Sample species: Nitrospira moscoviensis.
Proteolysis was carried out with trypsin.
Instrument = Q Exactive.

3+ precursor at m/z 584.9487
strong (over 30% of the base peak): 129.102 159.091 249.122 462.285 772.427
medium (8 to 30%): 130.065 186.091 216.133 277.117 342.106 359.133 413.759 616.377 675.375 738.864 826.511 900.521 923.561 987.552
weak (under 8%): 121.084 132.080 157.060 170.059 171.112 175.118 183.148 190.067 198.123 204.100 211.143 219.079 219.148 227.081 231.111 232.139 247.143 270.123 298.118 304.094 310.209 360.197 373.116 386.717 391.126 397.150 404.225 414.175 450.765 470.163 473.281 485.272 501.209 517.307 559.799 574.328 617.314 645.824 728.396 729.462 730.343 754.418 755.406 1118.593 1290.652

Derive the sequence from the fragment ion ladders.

The precursor's neutral mass is 1751.824 Da, given m/z 584.9487 and charge 3+.

The y series is read from the C-terminus and starts from water plus a proton (19.018):
y1 175.118: +156.100 = R
y2 232.139: +57.021 = G
y3 360.197: +128.058 = Q
y4 473.281: +113.084 = L/I
y5 574.328: +101.047 = T
y6 675.375: +101.047 = T
y7 772.427: +97.052 = P
y8 900.521: +128.094 = K
y9 987.552: +87.031 = S
y10 1118.593: +131.041 = M
y12 1290.652: +172.059 = a gap consistent with D + G
Remaining mass between the last y ion and MH+: 462.18 = a gap, left open

These singly charged ions give only part of the sequence: <462.18><172.059>MSKPTTLQGR. Any L could be I.

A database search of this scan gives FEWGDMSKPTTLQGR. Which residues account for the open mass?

462.18 Da is FEW, whose residues add up to 462.190.
172.059 Da is GD, whose residues add up to 172.048.
Peptide mass: 1751.830 Da (calculated).

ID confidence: 0.99
Labelled peaks: y1 at 175.118; y2 at 232.139; y3 at 360.197; y4 at 473.281; y5 at 574.328; y6 at 675.375; y7 at 772.427; y7^2 at 386.717; y8 at 900.521; y8^2 at 450.765; y9 at 987.552; y10 at 1118.593; y10^2 at 559.799; y11^2 at 617.314; y12 at 1290.652; y12^2 at 645.824; y13^2 at 738.864; b2 at 277.117; y7-H2O at 754.418; y7-NH3 at 755.406; y9-H2O^2 at 485.272; y13-NH3^2 at 730.343; a2 at 249.122; internal SK-H2O at 198.123; internal SK at 216.133; internal MS at 219.079; internal GDM at 304.094; internal WGD at 359.133; internal GDMS at 391.126; W immonium at 159.091